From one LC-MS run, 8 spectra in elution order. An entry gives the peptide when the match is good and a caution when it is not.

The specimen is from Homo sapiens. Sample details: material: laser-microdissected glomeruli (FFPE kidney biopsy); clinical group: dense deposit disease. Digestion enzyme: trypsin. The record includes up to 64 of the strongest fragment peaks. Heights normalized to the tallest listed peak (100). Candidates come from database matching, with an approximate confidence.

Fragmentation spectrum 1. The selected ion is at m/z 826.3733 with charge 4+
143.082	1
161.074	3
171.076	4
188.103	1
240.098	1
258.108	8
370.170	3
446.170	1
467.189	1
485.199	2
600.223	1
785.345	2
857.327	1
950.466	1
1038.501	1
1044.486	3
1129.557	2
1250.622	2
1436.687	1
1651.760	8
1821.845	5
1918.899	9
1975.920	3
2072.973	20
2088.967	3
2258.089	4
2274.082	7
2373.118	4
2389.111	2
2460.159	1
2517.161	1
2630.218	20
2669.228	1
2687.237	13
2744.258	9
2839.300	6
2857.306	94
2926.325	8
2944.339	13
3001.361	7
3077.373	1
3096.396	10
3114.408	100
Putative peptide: GMP(ox)GSP(ox)GGP(ox)GSDGKPGPP(ox)GSQGESGRP(ox)GPP(ox)GPSGPR (confidence 55%)
Peak annotations:
mz,ion
950.466,y10
1250.622,y13 +SGR
1436.687,y15 +GE
1821.845,y19
1918.899,y20 +P
1975.920,y21 +G
2072.973,y22 +P
2258.089,y24 +GK
1129.557,y24++
2373.118,y25 +D
2460.159,y26 +S
2517.161,y27 +G
2630.218,y28 +P(ox)
2687.237,y29 +G
2744.258,y30 +G
2857.306,y31 +P(ox)
2944.339,y32 +S
3001.361,y33 +G
3114.408,y34 +P(ox)
446.170,b5
2669.228,y29-H2O
2839.300,y31-H2O
2926.325,y32-H2O
3096.396,y34-H2O
161.074,a2
143.082,internal-P(ox)G-CO
171.076,internal-P(ox)G
240.098,internal-P(ox)GS-H2O
258.108,internal-P(ox)GS
485.199,internal-P(ox)GSP(ox)GG

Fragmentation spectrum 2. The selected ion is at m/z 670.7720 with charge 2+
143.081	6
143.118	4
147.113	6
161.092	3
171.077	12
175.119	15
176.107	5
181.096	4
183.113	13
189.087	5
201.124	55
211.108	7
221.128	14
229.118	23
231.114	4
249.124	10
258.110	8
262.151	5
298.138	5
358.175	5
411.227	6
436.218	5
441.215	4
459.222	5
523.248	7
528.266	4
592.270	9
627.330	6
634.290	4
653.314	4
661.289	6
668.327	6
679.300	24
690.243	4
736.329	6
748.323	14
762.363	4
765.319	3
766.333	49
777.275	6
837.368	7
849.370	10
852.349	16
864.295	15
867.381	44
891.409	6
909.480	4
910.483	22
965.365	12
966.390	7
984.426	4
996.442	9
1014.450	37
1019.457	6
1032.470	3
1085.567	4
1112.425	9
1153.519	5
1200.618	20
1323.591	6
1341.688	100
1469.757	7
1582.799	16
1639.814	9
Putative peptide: EVFTSSS(ph)SSSSR (confidence 95%)
Peak annotations:
mz,ion
175.119,y1 +R
262.151,y2 +S
436.218,y4 +SS
523.248,y5 +S
690.243,y6 +S(ph)
777.275,y7 +S
965.365,y9 +TS
1112.425,y10 +F
229.118,b2 +EV
592.270,y6-H3PO4
679.300,y7-H3PO4
766.333,y8-H3PO4
867.381,y9-H3PO4
1014.450,y10-H3PO4
211.108,b2-H2O
358.175,b3-H2O
459.222,b4-H2O
201.124,a2
161.092,internal-TS-CO
171.077,internal-TS-H2O
189.087,internal-TS
221.128,internal-FT-CO
231.114,internal-FT-H2O
249.124,internal-FT

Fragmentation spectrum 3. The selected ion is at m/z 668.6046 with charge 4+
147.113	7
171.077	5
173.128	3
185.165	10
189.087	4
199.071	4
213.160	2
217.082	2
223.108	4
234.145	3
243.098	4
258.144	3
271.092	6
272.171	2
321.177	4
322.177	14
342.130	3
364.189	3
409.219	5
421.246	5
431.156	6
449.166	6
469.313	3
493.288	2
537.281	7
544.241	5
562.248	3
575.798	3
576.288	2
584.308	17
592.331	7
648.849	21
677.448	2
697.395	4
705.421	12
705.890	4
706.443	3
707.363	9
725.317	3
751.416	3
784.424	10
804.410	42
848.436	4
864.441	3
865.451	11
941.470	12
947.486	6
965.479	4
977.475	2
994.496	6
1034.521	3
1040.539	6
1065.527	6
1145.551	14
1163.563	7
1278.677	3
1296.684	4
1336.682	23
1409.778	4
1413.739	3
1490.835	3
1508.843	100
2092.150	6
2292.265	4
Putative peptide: no confident match

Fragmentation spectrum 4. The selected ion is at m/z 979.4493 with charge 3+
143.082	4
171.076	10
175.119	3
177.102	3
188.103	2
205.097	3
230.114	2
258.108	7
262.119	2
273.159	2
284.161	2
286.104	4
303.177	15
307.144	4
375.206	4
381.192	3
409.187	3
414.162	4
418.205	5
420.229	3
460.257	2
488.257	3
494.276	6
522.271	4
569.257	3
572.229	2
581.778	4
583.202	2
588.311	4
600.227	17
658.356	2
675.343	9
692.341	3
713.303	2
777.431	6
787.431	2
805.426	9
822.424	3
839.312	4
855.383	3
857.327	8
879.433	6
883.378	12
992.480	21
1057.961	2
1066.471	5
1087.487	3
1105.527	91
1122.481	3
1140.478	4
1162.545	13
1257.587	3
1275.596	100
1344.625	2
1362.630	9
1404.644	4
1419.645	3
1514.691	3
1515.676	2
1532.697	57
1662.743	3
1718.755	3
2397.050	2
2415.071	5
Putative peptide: GFIGFP(ox)GLP(ox)GDQGEP(ox)GSP(ox)GP(ox)P(ox)GFSGIDGAR (confidence 70%)
Peak annotations:
mz,ion
175.119,y1 +R
303.177,y3 +GA
418.205,y4 +D
588.311,y6 +GI
675.343,y7 +S
879.433,y9 +GF
992.480,y10 +P(ox)
1105.527,y11 +P(ox)
1162.545,y12 +G
581.778,y12++
1362.630,y14 +SP(ox)
1419.645,y15 +G
1532.697,y16 +P(ox)
1718.755,y18 +GE
1066.471,y22++
2415.071,y25 +P(ox)GL
205.097,b2 +GF
375.206,b4 +IG
522.271,b5 +F
692.341,b7 +P(ox)G
805.426,b8 +L
1275.596,b13
1404.644,b14 +E
1344.625,y14-H2O
1514.691,y16-H2O
1515.676,y16-NH3
2397.050,y25-H2O
1257.587,b13-H2O
177.102,a2
494.276,a5
777.431,a8
143.082,internal-P(ox)G-CO
171.076,internal-P(ox)G
258.108,internal-P(ox)GS
284.161,internal-P(ox)GL
286.104,internal-P(ox)GD
414.162,internal-P(ox)GDQ
569.257,internal-P(ox)GLP(ox)GD
600.227,internal-P(ox)GDQGE

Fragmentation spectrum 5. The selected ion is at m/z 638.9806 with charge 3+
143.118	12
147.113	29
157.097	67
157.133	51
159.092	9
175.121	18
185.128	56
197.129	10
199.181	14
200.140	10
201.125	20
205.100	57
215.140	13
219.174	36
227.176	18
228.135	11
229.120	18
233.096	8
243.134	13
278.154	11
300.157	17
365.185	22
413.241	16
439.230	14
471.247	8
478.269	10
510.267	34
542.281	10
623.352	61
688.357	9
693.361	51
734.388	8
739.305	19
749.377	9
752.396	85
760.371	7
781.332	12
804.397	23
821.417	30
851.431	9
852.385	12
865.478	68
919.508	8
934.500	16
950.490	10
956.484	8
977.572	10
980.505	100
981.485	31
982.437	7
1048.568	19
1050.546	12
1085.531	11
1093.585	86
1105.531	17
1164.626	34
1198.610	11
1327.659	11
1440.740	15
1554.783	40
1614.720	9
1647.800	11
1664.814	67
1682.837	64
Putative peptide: TMQNLEIELQSQLSMK with a sodium ion in place of a proton (+21.982 Da); the site is not settled (confidence 90%)
Peak annotations:
mz,ion
147.113,y1 +K
278.154,y2 +M
365.185,y3 +S
478.269,y4 +L
693.361,y6 +SQ
821.417,y7 +Q
934.500,y8 +L
1327.659,y11 +E(na)IE
1440.740,y12 +L
1554.783,y13 +N
1682.837,y14 +Q
233.096,b2 +TM
739.305,b6
852.385,b7 +I
804.397,y7-NH3
1664.814,y14-H2O
205.100,a2

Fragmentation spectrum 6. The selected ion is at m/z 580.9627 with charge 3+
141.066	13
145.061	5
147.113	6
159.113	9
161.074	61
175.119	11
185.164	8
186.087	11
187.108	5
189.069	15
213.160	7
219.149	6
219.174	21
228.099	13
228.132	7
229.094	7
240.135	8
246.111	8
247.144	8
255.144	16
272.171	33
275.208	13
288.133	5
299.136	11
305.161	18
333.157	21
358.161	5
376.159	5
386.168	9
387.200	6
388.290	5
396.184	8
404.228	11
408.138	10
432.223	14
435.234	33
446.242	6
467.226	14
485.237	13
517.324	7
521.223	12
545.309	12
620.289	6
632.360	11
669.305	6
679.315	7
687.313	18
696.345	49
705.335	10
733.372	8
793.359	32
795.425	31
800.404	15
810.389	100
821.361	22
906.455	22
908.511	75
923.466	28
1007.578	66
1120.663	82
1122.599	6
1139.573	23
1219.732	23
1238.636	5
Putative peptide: SGTASVVCLLNNFYPR (confidence 99%)
Peak annotations:
mz,ion
175.119,y1 +R
272.171,y2 +P
435.234,y3 +Y
696.345,y5 +NF
810.389,y6 +N
923.466,y7 +L
1139.573,y9 +CL
1238.636,y10 +V
145.061,b2 +SG
246.111,b3 +T
705.335,b8
255.144,y2-NH3
679.315,y5-NH3
793.359,y6-NH3
906.455,y7-NH3
228.099,b3-H2O
299.136,b4-H2O
386.168,b5-H2O
485.237,b6-H2O
687.313,b8-H2O
800.404,b9-H2O
376.159,internal-NNF

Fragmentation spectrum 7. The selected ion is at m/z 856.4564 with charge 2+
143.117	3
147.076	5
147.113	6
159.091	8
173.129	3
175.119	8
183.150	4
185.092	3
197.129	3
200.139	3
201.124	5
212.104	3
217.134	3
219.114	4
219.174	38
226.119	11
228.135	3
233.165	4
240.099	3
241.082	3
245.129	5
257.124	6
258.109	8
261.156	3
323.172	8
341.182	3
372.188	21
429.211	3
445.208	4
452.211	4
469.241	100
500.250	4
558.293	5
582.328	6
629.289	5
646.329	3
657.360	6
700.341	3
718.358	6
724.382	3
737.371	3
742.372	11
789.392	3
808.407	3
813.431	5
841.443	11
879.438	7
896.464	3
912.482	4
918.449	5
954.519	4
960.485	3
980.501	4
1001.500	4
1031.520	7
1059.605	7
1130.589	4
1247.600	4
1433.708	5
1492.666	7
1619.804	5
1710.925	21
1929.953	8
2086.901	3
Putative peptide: FAAPSPFAELVLPPQQ (confidence 99%)
Peak annotations:
mz,ion
147.076,y1 +Q
372.188,y3 +PQ
469.241,y4 +P
582.328,y5 +L
219.114,b2 +FA
718.358,b7
789.392,b8 +A
918.449,b9 +E
1031.520,b10 +L
1130.589,b11 +V
257.124,y2-H2O
258.109,y2-NH3
452.211,y4-NH3
700.341,b7-H2O
323.172,internal-PPQ
429.211,internal-PSPF
445.208,internal-PFAE
500.250,internal-PSPFA
558.293,internal-PFAEL
629.289,internal-PSPFAE
657.360,internal-PFAELV

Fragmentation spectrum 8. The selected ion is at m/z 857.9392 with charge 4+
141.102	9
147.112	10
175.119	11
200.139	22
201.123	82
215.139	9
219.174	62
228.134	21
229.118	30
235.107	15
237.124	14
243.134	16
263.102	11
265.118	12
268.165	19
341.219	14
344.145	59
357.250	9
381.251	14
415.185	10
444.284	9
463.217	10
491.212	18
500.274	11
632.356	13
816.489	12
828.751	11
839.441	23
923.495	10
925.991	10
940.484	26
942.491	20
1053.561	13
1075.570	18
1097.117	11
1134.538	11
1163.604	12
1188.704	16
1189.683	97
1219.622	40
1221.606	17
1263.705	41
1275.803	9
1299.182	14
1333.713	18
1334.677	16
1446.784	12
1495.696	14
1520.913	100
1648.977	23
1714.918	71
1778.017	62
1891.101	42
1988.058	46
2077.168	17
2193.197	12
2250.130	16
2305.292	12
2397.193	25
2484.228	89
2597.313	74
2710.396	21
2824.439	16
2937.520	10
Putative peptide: DLDFINLLSFDFHGSWEKPLITGHNSPLSK as its M+1 isotope (confidence 98%)
Peak annotations:
mz,ion
147.112,y1 +K
444.284,y4 +PLS
839.441,y8
940.484,y9 +T
1053.561,y10 +I
1263.705,y12 +PL
632.356,y12++
925.991,y17++
2250.130,y20 +DFH
2397.193,y21 +F
2484.228,y22 +S
828.751,y22+++
2597.313,y23 +L
2710.396,y24 +L
2824.439,y25 +N
2937.520,y26 +I
229.118,b2 +DL
344.145,b3 +D
491.212,b4 +F
201.123,a2
463.217,a4
200.139,internal-IN-CO
215.139,internal-IT
228.134,internal-IN
235.107,internal-SF
263.102,internal-DF
341.219,internal-INL